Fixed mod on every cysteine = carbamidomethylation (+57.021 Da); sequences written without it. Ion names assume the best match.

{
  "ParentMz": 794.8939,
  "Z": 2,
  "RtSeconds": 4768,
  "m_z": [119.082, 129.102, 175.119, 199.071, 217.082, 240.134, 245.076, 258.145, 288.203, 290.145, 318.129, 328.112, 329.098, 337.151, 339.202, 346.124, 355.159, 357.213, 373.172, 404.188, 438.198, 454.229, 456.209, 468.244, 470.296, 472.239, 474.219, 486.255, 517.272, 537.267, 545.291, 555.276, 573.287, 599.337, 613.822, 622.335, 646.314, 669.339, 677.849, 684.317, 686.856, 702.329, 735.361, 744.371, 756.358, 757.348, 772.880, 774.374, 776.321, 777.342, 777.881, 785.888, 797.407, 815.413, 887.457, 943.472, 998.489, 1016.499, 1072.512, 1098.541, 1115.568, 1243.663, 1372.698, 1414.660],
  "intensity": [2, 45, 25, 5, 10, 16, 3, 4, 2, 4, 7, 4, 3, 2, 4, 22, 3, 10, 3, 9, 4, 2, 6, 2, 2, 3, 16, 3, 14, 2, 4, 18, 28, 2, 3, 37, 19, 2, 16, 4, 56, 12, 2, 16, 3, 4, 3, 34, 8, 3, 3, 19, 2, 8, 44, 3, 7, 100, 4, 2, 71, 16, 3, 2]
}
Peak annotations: 1016.499 y8, 1115.568 y9, 686.856 y11^2+, 887.457 y7, 622.335 y10^2+, 774.374 y6, 573.287 b5, 175.119 y1, 346.124 b3, 785.888 precursor-H2O^2+, 646.314 y5, 555.276 b5-H2O, 1243.663 y10, 240.134 int EK-H2O, 474.219 b4, 744.371 y12^2+, 677.849 y11-H2O^2+, 517.272 y4, 702.329 b6, 357.213 int EKV, 217.082 b2, 404.188 y3, 815.413 b7, 318.129 a3, 998.489 y8-H2O, 456.209 b4-H2O, 199.071 b2-H2O, 757.348 y6-NH3, 258.145 int EK, 545.291 a5, 328.112 b3-H2O, 684.317 b6-H2O, 339.202 int EKV-H2O, 290.145 y2, 1072.512 b9, 943.472 b8, 472.239 b8^2+, 355.159 int N(deam)EK-H2O, 245.076 int N(deam)E, 486.255 int EKVE, 756.358 y6-H2O, 613.822 y10-NH3^2+, 329.098 b3-NH3, 1372.698 y11, 373.172 int N(deam)EK, 1414.660 b12, 1098.541 y9-NH3, 797.407 b7-H2O, 735.361 y12-H2O^2+, 470.296 int KVEL
Putative peptide: TN(deam)EKVELQELNDR - confident, 99%
Formula: C65H109N19O27
Intensity explained: 89%
Cleavages seen: 12 of 12
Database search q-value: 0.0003

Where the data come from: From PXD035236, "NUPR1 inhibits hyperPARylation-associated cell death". The sample was prepared from Homo sapiens. Experimental condition: strain: MiaPaCa-2; material: cell lysate immunoprecipitate; genotype: Flag-NUPR1 overexpression; treatment: glucose starvation; time: 24 h; extract: anti-Flag immunoprecipitation. Protease: trypsin. The mass spectrometer used was Q Exactive Plus, with HCD as the fragmentation method.